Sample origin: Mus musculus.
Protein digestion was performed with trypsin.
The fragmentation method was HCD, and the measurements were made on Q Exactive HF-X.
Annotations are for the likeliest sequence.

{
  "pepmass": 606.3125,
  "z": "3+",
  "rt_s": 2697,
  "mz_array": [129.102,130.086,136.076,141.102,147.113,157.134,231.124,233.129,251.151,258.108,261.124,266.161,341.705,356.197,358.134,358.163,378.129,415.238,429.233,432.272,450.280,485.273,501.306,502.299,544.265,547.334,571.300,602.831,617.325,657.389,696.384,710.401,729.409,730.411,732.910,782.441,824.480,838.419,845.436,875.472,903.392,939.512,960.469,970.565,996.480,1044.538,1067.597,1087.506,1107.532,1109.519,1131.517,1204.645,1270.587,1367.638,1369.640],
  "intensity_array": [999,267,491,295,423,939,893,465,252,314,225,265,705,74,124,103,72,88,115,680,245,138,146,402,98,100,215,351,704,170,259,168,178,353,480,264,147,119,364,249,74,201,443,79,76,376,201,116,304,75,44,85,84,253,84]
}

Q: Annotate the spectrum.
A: y1-H2O at 129.102; a2 at 157.134; y5 at 617.325; b4-H2O at 432.272; imm. Y at 136.076; internal PY-CO at 233.129; y8 at 960.469; y1 at 147.113; y4 at 502.299; y7 at 845.436; y6 at 730.411; y9 at 1107.532; y1-NH3 at 130.086; internal KH at 266.161; y11 at 1367.638; b4 at 450.280; internal PY at 261.124; b6 at 710.401; y4-NH3 at 485.273; internal DNQ at 358.134; b9 at 1087.506; b7++ at 429.233; b5 at 547.334; b9++ at 544.265; y10 at 1270.587; internal FDD at 378.129

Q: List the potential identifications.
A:
1. ALKHPYFDDLDNQIK - 99%

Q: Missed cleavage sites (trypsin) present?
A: Count: 1. Location: after K3.

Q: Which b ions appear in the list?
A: b4, b5, b6, b7 and b9.

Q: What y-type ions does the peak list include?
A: y1, y4, y5, y6, y7, y8, y9, y10 and y11.